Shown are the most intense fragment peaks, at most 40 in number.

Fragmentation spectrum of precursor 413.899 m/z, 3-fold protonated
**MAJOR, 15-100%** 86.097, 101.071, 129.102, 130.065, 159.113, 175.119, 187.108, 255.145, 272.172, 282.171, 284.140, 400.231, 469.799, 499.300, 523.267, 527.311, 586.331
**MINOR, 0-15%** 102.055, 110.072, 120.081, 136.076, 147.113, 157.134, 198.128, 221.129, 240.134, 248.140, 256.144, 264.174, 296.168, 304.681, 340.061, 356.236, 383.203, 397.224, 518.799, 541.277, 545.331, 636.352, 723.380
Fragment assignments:
175.119,y1 +R
272.172,y2 +P
400.231,y3 +Q
499.300,y4 +V
586.331,y5 +S
541.277,b4
255.145,y2-17
383.203,y3-17
240.134,b2-18
523.267,b4-18
636.352,b5-18
723.380,b6-18
102.055,a1
159.113,int(SV-28)
187.108,int(SV)
256.144,int(PW-28)
284.140,int(PW)
397.224,int(PWL)
86.097,imm(L/I)
101.071,imm(Q)
Possible identities:
- EKPWLSVQPR (prob. 0.99)
Chemical formula: C57H90N16O15; Theoretical neutral mass: 1238.6772 Da; Matched intensity: 66%; Bonds covered: 6 of 9; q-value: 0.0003; From protein: Dynein heavy chain, cytoplasmic (Dhc64C, P37276)

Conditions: The sample comes from Drosophila melanogaster. Experimental condition: strain: S2R+; material: cells; genotype: control knockdown (lacZ dsRNA). Proteins were subjected to digestion with trypsin. Instrument used: Q Exactive Plus. Fragmentation used: HCD.